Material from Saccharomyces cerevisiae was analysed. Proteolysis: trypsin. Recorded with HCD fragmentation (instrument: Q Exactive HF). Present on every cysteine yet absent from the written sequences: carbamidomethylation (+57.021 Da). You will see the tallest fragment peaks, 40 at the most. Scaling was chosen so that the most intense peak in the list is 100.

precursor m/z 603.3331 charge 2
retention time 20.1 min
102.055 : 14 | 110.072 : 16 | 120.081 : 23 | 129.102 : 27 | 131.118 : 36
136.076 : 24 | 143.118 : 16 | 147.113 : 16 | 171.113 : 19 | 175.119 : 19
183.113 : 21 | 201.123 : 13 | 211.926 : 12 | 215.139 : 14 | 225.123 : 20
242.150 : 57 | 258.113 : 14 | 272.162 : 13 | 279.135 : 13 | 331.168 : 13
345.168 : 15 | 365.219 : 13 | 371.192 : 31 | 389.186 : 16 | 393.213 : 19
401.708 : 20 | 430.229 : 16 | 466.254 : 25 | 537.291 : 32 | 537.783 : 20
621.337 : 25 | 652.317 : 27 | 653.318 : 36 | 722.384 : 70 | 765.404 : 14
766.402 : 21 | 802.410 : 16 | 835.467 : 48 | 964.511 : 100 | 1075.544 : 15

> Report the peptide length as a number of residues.
The peptide has 10 residues.

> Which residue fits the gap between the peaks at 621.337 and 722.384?
Spacing 101.047 -> threonine (T), residue mass 101.048.

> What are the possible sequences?
IQEITSVRPY
Match confidence: probable, 90%

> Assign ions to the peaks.
964.511 = y8, 722.384 = y6, 242.150 = b2, 835.467 = y7, 371.192 = b3, 621.337 = y5, 136.076 = imm Y, 537.783 = y9-18^2+, 225.123 = b2-17, 1075.544 = y9-17, 215.139 = internal-IT, 102.055 = imm E, 279.135 = y2

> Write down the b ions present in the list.
b2 and b3.

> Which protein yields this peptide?
Alanine--tRNA ligase, mitochondrial (ALA1, P40825), residues 299 to 308.

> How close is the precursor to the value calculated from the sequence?
Referenced to the computed m/z of 603.3299, the error is +5.4 ppm.

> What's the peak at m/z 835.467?
m/z 835.467, ion y7, the last 7 residues (ITSVRPY), charge 1+.